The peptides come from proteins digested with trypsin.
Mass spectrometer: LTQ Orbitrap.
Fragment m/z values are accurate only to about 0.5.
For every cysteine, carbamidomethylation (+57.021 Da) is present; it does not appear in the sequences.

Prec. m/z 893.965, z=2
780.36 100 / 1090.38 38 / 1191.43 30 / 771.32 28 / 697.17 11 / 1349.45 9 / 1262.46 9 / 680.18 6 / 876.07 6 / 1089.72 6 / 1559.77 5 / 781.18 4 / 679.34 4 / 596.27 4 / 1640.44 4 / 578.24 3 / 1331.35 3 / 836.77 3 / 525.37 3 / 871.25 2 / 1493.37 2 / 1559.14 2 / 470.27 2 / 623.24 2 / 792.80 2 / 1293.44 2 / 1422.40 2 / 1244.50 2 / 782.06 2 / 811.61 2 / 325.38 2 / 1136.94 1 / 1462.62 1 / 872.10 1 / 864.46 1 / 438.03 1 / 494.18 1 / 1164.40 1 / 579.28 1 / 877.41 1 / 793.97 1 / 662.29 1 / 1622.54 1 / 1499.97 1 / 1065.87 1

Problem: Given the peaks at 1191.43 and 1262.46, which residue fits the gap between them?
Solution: The two peaks differ by 71.03; this matches alanine (A), residue mass 71.04.

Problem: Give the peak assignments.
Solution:
| m/z | ion |
|---|---|
| 494.18 | y_4 |
| 623.24 | y_5 |
| 1090.38 | y_9 |
| 1191.43 | y_10 |
| 1262.46 | y_11 |
| 1349.45 | y_12 |
| 1559.77 | y_14 |
| 780.36 | y_14^2+ |
| 836.77 | y_15^2+ |
| 525.37 | b_5 |
| 697.17 | b_7 |
| 1493.37 | b_14 |
| 1640.44 | b_15 |
| 1331.35 | y_12-18 |
| 771.32 | y_14-18^2+ |
| 578.24 | b_6-18 |
| 679.34 | b_7-18 |
| 680.18 | b_7-17 |

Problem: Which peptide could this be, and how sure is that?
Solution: NLPLSATPEQLEEAFK (confident, 99%)

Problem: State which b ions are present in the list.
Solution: b5, b7, b14 and b15.

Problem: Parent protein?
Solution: OSJNBa0069D17.2 protein (Os04g0372800, A3ASY7), residues 328 to 343.